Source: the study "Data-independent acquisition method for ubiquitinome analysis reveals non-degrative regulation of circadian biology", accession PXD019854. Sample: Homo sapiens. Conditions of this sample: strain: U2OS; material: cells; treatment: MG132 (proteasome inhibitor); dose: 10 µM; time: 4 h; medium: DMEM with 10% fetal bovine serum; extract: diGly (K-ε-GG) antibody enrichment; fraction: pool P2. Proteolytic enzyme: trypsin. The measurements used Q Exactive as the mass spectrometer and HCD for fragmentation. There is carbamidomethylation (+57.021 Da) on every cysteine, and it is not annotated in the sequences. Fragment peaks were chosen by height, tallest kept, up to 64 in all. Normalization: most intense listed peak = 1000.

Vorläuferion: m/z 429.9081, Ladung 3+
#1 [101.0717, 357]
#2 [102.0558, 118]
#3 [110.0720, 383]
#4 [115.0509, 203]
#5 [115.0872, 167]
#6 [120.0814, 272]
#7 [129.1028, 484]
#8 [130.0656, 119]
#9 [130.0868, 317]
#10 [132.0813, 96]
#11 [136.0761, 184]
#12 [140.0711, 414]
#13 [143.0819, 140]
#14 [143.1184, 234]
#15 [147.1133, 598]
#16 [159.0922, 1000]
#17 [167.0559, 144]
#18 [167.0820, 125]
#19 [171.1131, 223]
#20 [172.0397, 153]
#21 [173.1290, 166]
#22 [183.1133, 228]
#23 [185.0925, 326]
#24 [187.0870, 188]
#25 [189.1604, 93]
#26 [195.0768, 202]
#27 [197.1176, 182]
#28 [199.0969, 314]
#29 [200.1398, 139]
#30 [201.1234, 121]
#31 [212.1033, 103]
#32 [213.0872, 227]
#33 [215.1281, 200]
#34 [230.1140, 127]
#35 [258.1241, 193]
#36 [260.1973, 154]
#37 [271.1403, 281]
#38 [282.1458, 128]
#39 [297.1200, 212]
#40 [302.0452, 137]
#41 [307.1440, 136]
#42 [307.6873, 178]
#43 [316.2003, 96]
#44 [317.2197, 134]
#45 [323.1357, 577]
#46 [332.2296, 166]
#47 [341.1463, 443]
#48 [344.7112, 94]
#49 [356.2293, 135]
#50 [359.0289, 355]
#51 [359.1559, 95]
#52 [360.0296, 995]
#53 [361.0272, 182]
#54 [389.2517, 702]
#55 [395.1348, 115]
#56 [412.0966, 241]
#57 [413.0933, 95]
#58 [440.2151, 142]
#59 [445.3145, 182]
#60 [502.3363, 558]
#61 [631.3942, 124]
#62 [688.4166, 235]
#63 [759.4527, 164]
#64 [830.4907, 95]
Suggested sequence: ETQVAAWLK[+114.0429]K 0.99
Modifications: a diglycine remnant of ubiquitin on K9; Elemental formula: C58H94N16O17; Calculated mass: 1286.6983 Da; Precursor error: +3.2 ppm; Intensity explained: 36%; Bond coverage: 7 of 9; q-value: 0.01; From protein: HAUS augmin-like complex subunit 1 (HAUS1, Q96CS2); Position in protein: 8-17
Assignments:
ion	m/z
y1	147.11
y2	389.25
y3	502.34
y4	688.42
y4^2	344.71
y5	759.45
y6	830.49
b3	359.16
y1-H2O	129.10
y1-NH3	130.09
b2-H2O	213.09
b3-H2O	341.15
b4-H2O	440.22
a1	102.06
imm Q	101.07
imm W	159.09